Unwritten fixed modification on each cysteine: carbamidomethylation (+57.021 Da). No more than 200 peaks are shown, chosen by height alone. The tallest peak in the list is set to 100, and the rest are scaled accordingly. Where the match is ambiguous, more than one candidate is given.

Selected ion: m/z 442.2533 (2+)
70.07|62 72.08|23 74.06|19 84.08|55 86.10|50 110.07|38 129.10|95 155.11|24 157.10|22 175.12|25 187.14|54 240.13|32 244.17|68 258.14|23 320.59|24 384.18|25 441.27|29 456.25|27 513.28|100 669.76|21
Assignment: GVTIGPSPR (0.99)
Modified residues: none; Intensity explained: 59%; Bond coverage: 5 of 8; Protein: Choline binding protein F (cbpF, A0A0H2UNH9); Protein's organism: Streptococcus pneumoniae; Residues the ladder does not order: G1-V2, P6-P8
Annotated peaks: y5+ at 513.28, a2+ at 129.10, imm P at 70.07, imm L/I at 86.10, b3-H2O+ at 240.13, y4+ at 456.25, y1+ at 175.12, b3+ at 258.14, imm V at 72.08, b2+ at 157.10, imm T at 74.06

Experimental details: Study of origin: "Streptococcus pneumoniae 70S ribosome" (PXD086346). Species: Streptococcus pneumoniae TIGR4. Recorded for this sample: strain: TIGR4; material: purified 70S ribosome; genotype: wild type; extract: in-gel trypsin digest, three gel slices. Digest: trypsin. Instrument | Q Exactive HF.